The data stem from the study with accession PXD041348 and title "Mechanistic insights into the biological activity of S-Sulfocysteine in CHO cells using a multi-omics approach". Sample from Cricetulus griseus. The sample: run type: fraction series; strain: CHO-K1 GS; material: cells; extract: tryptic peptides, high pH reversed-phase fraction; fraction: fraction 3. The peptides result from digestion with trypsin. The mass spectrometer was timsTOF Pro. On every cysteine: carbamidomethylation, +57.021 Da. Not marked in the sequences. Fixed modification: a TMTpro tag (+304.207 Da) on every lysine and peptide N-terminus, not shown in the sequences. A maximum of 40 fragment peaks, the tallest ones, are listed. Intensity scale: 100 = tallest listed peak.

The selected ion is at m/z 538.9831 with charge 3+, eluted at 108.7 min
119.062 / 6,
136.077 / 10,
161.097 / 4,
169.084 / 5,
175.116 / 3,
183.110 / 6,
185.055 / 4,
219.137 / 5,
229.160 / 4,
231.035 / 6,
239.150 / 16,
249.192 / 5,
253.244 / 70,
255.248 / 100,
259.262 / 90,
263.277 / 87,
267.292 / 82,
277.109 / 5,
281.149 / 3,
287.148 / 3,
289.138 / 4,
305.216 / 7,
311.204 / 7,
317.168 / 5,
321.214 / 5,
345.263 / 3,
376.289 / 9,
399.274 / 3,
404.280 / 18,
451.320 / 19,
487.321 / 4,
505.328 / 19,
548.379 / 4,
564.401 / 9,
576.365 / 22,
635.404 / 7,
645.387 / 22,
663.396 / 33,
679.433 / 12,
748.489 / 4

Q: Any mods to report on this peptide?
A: No, nothing to report.

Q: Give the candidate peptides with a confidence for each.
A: VTASLCDLK
Posterior probability: 99%

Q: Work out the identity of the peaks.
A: 451.320 = y1; 564.401 = y2; 679.433 = y3; 404.280 = b1; 505.328 = b2; 576.365 = b3; 663.396 = b4; 487.321 = b2-H2O; 645.387 = b4-H2O; 376.289 = a1; 635.404 = a4